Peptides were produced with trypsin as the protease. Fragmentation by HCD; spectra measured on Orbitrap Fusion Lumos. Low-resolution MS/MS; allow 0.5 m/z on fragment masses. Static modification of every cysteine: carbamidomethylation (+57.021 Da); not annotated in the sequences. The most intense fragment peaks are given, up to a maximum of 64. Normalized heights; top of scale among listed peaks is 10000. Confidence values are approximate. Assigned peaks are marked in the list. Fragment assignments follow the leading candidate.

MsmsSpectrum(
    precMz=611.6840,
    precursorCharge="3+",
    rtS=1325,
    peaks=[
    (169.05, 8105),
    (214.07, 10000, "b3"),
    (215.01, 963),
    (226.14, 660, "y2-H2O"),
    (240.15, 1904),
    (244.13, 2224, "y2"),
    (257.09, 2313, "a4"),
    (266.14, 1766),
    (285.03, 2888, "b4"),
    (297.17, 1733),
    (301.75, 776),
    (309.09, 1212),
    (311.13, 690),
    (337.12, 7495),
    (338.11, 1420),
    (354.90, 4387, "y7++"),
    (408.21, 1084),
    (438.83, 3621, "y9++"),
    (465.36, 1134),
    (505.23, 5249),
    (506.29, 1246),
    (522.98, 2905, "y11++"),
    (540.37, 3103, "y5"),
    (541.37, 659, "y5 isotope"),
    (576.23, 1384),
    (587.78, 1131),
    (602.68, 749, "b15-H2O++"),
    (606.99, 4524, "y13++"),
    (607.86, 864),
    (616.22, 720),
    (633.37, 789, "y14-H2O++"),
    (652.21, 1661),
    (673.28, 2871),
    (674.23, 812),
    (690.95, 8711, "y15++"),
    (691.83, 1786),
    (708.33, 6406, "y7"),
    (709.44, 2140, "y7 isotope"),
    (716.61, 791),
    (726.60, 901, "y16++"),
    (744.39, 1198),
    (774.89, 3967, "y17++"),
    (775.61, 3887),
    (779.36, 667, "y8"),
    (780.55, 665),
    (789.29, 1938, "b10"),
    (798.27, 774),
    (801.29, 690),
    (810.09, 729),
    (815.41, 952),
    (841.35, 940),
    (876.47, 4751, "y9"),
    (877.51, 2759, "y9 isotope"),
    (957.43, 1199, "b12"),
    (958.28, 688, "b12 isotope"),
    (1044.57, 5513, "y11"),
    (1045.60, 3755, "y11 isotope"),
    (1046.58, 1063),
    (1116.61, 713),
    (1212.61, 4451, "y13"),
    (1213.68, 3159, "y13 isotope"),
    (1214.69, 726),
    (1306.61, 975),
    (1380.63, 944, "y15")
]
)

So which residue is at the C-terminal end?
K, that is, lysine.

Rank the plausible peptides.
- AAAAPAPAPAPAPAPAPAKPK: 0.99

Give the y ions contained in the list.
y2, y5, y7, y8, y9, y11, y13, y15, y16 and y17.

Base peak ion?
The peak at m/z 214.07 is assigned to b3, which represents the first 3 residues (AAA), charge 1+.